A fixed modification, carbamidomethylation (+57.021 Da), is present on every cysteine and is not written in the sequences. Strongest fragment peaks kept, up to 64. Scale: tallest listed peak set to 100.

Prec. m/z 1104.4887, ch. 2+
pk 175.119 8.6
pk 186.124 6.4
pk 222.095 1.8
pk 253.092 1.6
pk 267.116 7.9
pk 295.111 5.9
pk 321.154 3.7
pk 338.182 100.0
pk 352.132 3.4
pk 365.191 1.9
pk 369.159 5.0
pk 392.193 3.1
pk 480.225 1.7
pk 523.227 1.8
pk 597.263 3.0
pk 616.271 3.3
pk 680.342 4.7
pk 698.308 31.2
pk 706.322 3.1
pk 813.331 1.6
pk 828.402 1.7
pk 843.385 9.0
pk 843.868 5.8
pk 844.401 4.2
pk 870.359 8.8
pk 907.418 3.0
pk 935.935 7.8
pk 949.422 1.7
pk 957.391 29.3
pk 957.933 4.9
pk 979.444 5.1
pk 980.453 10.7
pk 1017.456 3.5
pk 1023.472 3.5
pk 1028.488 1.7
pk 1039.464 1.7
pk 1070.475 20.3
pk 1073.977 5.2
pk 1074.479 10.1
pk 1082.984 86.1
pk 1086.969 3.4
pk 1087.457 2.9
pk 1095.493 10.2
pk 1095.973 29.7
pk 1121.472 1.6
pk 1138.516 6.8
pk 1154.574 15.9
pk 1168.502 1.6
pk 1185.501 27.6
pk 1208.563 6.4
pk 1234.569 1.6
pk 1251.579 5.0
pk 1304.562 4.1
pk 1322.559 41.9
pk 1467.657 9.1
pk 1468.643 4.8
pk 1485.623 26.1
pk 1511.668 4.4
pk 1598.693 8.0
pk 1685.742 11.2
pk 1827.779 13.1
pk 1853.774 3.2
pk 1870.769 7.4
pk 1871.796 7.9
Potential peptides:
* [Carbamyl]-MYGKSLYHDISGDTSGDYR, probability 99%
Theoretical neutral mass: 2206.9589 Da; Precursor neutral mass: 2206.963 Da; Residues whose order the peaks leave open: S15-D17
Peaks accounted for:
175.119	y1
186.124	internal-GK
253.092	internal-HD
321.154	y2-NH3
338.182	y2
523.227	b4
597.263	y5
698.308	y6
706.322	b6-NH3
813.331	y7
870.359	y8
907.418	y16^2
935.935	y17^2
957.391	y9
1017.456	y18^2
1023.472	b8
1070.475	y10
1095.493	precursor-H2O^2
1095.973	precursor-NH3^2
1121.472	b9-NH3
1185.501	y11
1234.569	b10-NH3
1251.579	b10
1304.562	y12-H2O
1322.559	y12
1485.623	y13
1598.693	y14
1685.742	y15
1853.774	b17-NH3
1870.769	b17

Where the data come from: The analysed material came from Homo sapiens. Experimental condition: strain: LoVo. The protease here was trypsin. Fragmentation used: HCD.